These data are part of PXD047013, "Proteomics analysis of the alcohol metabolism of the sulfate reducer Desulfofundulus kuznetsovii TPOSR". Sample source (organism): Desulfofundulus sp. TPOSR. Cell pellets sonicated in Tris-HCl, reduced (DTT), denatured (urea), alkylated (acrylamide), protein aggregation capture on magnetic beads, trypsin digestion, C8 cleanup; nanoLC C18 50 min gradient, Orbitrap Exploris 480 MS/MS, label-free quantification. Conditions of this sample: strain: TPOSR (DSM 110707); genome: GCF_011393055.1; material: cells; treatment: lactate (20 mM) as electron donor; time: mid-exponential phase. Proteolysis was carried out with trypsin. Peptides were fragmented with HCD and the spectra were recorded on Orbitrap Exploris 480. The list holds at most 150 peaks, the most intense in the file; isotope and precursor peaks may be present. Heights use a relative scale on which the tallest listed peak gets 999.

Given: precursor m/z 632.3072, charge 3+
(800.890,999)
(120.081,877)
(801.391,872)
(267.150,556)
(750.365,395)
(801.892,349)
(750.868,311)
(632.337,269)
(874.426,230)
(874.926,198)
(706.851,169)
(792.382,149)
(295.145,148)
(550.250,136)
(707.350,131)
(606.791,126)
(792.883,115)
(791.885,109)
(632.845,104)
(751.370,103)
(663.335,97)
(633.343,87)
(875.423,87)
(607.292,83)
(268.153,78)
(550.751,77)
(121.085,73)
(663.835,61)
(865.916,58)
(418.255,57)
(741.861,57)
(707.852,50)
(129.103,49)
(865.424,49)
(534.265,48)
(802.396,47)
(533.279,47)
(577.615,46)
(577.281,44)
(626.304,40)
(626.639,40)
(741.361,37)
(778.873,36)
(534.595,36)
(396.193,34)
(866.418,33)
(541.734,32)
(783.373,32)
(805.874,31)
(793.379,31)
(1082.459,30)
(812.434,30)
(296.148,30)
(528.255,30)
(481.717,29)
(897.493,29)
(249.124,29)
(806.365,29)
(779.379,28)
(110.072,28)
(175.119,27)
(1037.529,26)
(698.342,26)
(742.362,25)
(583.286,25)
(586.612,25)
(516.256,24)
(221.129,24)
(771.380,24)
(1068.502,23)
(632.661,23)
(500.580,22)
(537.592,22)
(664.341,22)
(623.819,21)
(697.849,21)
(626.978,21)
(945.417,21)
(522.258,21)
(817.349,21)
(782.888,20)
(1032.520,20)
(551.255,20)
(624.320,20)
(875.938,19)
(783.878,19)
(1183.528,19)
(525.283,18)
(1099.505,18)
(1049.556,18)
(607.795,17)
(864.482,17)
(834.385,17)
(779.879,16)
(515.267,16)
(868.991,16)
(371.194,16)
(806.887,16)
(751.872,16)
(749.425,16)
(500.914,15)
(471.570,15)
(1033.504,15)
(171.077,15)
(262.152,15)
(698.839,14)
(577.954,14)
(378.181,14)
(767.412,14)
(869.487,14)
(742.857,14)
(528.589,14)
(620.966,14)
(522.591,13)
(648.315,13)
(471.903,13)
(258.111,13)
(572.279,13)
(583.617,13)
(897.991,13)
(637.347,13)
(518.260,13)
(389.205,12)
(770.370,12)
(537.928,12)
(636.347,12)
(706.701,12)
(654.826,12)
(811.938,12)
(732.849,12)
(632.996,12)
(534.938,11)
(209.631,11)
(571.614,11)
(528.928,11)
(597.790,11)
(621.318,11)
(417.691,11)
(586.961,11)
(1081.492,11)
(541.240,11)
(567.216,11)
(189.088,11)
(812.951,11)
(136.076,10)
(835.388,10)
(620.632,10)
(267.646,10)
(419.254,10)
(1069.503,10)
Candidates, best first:
#1 FFTSSLIHQGEDDRSR: confident
Mods: none; Molecular formula: C81H123N25O28; Theoretical neutral mass: 1893.8969 Da; Precursor error: +1.5 ppm; Cleavages seen: 14 of 15; Protein: Diadenylate cyclase (dacA, A0A1M6E4L7); Residues the ladder does not order: G10-E11
Ions assigned:
  800.890 y14^2
  120.081 Imm-F
  801.391 y14^2 iso1
  267.150 a2
  750.365 y13^2
  801.892 y14^2 iso2
  750.868 y13^2 iso1
  874.426 y15^2
  874.926 y15^2 iso1
  706.851 y12^2
  792.382 y14-NH3^2
  295.145 b2
  550.250 y9^2
  707.350 y12^2 iso1
  606.791 y10^2
  792.883 y14-NH3^2 iso1
  791.885 y14-H2O^2
  751.370 y13^2 iso2
  663.335 y11^2
  875.423 y15^2 iso2
  607.292 y10^2 iso1
  268.153 a2 iso1
  550.751 y9^2 iso1
  121.085 Imm-F iso1
  663.835 y11^2 iso1
  865.916 y15-NH3^2
  418.255 y3
  741.861 y13-NH3^2
  707.852 y12^2 iso2
  865.424 y15-H2O^2
  534.265 y14^3
  802.396 y14^2 iso3
  533.279 y4
  626.304 precursor-H2O^3
  626.639 precursor-H2O^3 iso1
  741.361 y13-H2O^2
  534.595 y14^3 iso1
  396.193 b3
  866.418 y15-NH3^2 iso1
  541.734 y9-NH3^2
  793.379 y14-NH3^2 iso2
  1082.459 y9-NH3
  296.148 b2 iso1
  481.717 y8^2
  249.124 internal FT
  110.072 Imm-H
  175.119 y1
  698.342 y12-NH3^2
  742.362 y13-NH3^2 iso1
  583.286 y15^3
  516.256 y4-NH3
  221.129 internal FT-CO
  500.580 y13^3
  664.341 y11^2 iso2
  697.849 y12-H2O^2
  626.978 precursor-H2O^3 iso2
  945.417 y8-NH3
  817.349 y7-NH3
  551.255 y9^2 iso2
  607.795 y10^2 iso2
  515.267 y4-H2O
  751.872 y13^2 iso3
  500.914 y13^3 iso1
  171.077 internal TS-H2O
  262.152 y2
  698.839 y12-NH3^2 iso1
  378.181 b3-H2O
  742.857 y13-NH3^2 iso2
  648.315 y5
  583.617 y15^3 iso1
  389.205 internal TSSL
  654.826 y11-NH3^2
  209.631 y3^2
  597.790 y10-H2O^2
  417.691 y7^2
  1081.492 y9-H2O
  541.240 y9-H2O^2
  189.088 internal TS
  419.254 y3 iso1